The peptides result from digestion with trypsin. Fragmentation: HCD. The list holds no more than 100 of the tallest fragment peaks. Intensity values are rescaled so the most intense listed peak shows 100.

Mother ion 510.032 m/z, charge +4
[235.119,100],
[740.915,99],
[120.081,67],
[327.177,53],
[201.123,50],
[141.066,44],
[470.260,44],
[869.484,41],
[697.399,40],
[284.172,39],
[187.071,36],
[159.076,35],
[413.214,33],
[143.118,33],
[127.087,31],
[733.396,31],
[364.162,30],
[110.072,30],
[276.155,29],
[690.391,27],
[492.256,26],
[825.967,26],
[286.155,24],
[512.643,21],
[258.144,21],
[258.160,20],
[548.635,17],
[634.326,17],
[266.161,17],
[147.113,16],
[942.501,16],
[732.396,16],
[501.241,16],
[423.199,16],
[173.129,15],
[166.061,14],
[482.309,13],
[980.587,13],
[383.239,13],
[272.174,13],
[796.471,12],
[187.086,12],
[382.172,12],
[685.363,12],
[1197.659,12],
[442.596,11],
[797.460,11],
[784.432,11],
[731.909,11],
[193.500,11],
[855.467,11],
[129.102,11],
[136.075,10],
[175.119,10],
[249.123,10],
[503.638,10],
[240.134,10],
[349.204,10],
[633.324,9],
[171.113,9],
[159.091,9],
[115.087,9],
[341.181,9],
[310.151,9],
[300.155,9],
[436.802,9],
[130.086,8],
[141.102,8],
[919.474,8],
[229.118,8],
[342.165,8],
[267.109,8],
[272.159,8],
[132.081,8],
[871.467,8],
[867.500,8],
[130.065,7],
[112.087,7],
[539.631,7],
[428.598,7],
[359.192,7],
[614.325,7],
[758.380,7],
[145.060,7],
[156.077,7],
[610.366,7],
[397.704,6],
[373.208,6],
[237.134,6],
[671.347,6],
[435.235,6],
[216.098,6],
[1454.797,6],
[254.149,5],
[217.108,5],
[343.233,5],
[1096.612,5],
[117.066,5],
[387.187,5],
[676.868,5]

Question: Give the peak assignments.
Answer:
- y1, 147.113
- y2, 284.172
- y3, 383.239
- y4, 482.309
- y5, 610.366
- y6, 697.399
- y6++, 349.204
- y7, 796.471
- y7+++, 266.161
- y8, 867.500
- y9, 980.587
- y13++, 690.391
- y14++, 740.915
- y15++, 797.460
- y16++, 825.967
- y17++, 869.484
- b2, 187.071
- b3, 300.155
- b4, 387.187
- b10, 942.501
- y1-H2O, 129.102
- y1-NH3, 130.086
- y14-H2O++, 731.909
- y14-NH3++, 732.396
- a2, 159.076
- a3, 272.159
- a4, 359.192
- internal LSG-H2O, 240.134
- internal LSG, 258.144
- immonium H, 110.072
- immonium R-NH3, 112.087

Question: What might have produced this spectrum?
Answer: ADLSGITGARN(deam)LAVSQVVHK (confidence 99%)

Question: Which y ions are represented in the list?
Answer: y1, y2, y3, y4, y5, y6, y7, y8, y9, y13, y14, y15, y16 and y17.

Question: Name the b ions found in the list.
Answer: b2, b3, b4 and b10.

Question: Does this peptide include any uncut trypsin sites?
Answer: The number of missed sites is 1: after R10.